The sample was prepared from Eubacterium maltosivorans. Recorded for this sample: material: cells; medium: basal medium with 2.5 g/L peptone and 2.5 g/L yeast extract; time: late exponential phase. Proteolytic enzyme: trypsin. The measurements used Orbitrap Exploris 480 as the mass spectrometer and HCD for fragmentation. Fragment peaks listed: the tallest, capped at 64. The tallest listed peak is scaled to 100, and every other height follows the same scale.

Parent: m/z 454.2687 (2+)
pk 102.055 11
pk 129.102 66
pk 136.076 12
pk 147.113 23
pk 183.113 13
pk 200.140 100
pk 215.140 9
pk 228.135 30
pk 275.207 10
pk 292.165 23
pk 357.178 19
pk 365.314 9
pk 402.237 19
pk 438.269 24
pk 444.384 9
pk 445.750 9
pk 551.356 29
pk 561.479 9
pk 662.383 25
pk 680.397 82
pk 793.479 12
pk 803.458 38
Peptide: NLEIYKK
Confidence: highly likely, 90%
Molecular formula: C42H70N10O12
Calculated monoisotopic mass: 906.5175 Da
Mass error: +5.9 ppm
Intensity explained: 82%
Bonds covered: 6 of 6
From protein: DAK2 domain-containing protein (CPZ25_006650, A0A4P9C6I4)
Position in protein: 21-27
Taxon: Eubacterium maltosivorans
Residues the ladder does not order: none
Fragment annotation: 102.055 is imm(E), 129.102 is y1-H2O, 136.076 is imm(Y), 147.113 is y1, 200.140 is a2, 228.135 is b2, 275.207 is y2, 292.165 is int YK, 357.178 is b3, 438.269 is y3, 445.750 is precursor-NH3^2, 551.356 is y4, 662.383 is y5-H2O, 680.397 is y5, 793.479 is y6